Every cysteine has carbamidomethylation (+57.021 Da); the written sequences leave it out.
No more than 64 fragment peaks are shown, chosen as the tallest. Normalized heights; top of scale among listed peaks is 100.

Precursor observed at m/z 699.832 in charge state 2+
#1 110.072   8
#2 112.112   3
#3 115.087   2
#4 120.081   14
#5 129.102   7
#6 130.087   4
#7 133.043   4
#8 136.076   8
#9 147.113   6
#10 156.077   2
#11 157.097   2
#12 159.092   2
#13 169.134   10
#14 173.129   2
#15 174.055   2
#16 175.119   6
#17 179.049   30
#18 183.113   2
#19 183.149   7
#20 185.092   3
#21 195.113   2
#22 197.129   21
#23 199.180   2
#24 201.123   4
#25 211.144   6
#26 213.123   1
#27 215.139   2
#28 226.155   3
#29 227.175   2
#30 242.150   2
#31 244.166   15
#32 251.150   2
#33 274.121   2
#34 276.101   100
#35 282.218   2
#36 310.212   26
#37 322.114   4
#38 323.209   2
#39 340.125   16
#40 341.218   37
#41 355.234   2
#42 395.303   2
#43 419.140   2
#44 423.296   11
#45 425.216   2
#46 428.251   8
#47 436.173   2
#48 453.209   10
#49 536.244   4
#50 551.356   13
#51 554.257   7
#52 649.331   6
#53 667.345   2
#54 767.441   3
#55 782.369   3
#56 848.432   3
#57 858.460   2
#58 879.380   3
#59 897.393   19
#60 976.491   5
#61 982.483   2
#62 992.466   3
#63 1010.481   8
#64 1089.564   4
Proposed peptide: DSHLTLDDLLPC (very strong, 99%)
Mods: only the fixed ones
Chemical formula: C59H95N15O22S
Calculated mass: 1397.6497 Da
Explained intensity: 55%
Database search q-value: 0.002
Annotation: Imm-H (110.072) | Imm-C(cam) (133.043) | y1 (179.049) | int. LP-28 (183.149) | int. LT-18 (197.129) | int. LL-28 (199.180) | int. LP (211.144) | int. LT (215.139) | int. LL (227.175) | int. HL (251.150) | y2 (276.101) | b3-18 (322.114) | b3 (340.125) | a4 (425.216) | b4 (453.209) | b5-18 (536.244) | b5 (554.257) | b6-18 (649.331) | b6 (667.345) | b7 (782.369) | b8-18 (879.380) | b8 (897.393) | a9 (982.483) | b9-18 (992.466) | b9 (1010.481)

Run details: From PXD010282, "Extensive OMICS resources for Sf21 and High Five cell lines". The study covers Spodoptera frugiperda and Trichoplusia ni. Sample details: strain: Sf21; material: cells; extract: tryptic peptides, high pH reversed-phase prefractionated; method: MaxQuant Andromeda peak list, HCD FTMS. Proteins were cut into peptides with trypsin. These are deconvoluted peaks, so an ion of higher charge, the precursor included, can appear at its 1+ m/z.